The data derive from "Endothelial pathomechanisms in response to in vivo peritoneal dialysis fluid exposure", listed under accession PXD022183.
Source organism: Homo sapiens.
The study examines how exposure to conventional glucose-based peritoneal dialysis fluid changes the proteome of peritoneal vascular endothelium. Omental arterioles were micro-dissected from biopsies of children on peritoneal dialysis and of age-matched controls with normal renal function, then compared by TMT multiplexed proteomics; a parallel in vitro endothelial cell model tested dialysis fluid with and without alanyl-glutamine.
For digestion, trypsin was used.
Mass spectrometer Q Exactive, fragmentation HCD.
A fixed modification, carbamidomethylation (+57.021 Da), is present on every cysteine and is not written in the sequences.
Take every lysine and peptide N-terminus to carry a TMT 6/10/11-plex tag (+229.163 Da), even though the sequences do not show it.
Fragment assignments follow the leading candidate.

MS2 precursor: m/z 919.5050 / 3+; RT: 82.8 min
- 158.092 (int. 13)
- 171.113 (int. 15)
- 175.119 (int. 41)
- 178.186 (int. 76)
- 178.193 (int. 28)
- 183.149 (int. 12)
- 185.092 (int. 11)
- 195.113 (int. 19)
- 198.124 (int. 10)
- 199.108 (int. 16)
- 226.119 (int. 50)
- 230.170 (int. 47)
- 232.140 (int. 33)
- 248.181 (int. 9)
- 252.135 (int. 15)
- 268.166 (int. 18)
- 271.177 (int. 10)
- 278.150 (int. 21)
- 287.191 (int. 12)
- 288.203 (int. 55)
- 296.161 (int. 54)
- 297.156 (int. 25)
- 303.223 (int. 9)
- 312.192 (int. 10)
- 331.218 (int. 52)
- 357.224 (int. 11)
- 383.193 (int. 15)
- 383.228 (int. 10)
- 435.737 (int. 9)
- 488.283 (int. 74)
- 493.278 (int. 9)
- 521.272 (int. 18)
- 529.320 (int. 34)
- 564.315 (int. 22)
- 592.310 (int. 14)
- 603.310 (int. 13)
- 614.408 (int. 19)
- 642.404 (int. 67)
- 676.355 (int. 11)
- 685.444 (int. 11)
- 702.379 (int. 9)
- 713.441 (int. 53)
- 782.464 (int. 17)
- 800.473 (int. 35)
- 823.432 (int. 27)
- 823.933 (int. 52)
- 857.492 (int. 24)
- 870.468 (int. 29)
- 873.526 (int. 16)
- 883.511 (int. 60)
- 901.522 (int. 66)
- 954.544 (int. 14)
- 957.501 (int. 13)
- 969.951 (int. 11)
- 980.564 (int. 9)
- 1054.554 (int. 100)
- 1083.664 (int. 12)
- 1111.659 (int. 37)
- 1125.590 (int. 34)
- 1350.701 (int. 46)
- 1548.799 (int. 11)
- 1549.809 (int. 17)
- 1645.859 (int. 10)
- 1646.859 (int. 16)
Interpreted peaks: 1054.554 (y10) | 488.283 (y4) | 642.404 (b4) | 901.522 (b7) | 883.511 (b7-H2O) | 288.203 (y2) | 296.161 (internal-PPT) | 713.441 (b5) | 331.218 (b1) | 823.933 (y16²⁺ isotope) | 226.119 (internal-PQ) | 230.170 (whole tag) | 1350.701 (y13) | 175.119 (y1) | 1111.659 (b9) | 800.473 (b6) | 1125.590 (y11) | 529.320 (b3) | 870.468 (y8) | 823.432 (y16²⁺) | 297.156 (internal-PQA) | 278.150 (internal-PPT-H2O) | 195.113 (internal-PP) | 614.408 (a4) | 521.272 (internal-PPTPQ) | 268.166 (internal-PAV) | 782.464 (b6-H2O) | 1549.809 (y15 isotope) | 1646.859 (y16 isotope) | 199.108 (internal-PT) | 873.526 (a7) | 171.113 (internal-AV) | 383.193 (internal-PAVD) | 592.310 (internal-PPTPQA) | 603.310 (y5) | 158.092 (y1-NH3) | 957.501 (y9) | 1083.664 (a9) | 185.092 (internal-PS) | 685.444 (a5) | 1548.799 (y15) | 198.124 (internal-PQ-CO) | 383.228 (internal-PTLA) | 1645.859 (y16) | 312.192 (internal-PTL) | 271.177 (y2-NH3) | 980.564 (b8-H2O) | 435.737 (y8²⁺) | 303.223 (a1) | 702.379 (y6)
Rank 1: TPTLASTPIPPTPQAPSPAVDAEIR (99%)
Modified residues: only the fixed ones
Source protein: Nestin (NES, P48681)
Species: Homo sapiens
Measured neutral mass: 2755.493 Da